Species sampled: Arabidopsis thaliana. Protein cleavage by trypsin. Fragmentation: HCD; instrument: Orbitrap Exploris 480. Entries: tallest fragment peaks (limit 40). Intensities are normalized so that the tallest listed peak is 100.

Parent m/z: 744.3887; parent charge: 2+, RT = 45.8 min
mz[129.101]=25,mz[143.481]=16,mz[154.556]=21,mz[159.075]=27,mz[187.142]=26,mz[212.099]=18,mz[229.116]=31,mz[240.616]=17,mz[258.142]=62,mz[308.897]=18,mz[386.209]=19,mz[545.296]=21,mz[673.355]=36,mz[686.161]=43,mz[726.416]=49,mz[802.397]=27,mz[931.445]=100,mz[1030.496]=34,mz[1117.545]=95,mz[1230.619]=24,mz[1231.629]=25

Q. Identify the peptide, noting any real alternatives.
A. TGVLSVEEGASSPVR
Confidence in the match: 99%
Other contenders: nothing close

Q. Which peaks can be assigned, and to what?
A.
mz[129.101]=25 [?],mz[143.481]=16 [?],mz[154.556]=21 [?],mz[159.075]=27 [b2+],mz[187.142]=26 [?],mz[212.099]=18 [?],mz[229.116]=31 [int VE],mz[240.616]=17 [?],mz[258.142]=62 [b3+],mz[308.897]=18 [?],mz[386.209]=19 [?],mz[545.296]=21 [y5+],mz[673.355]=36 [y7+],mz[686.161]=43 [?],mz[726.416]=49 [?],mz[802.397]=27 [y8+],mz[931.445]=100 [y9+],mz[1030.496]=34 [b11+],mz[1117.545]=95 [?],mz[1230.619]=24 [y12+],mz[1231.629]=25 [y12+ M+1]

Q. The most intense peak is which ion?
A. Ion: y9+. m/z: 931.445. Corresponds to the last 9 residues (EEGASSPVR), charge 1+.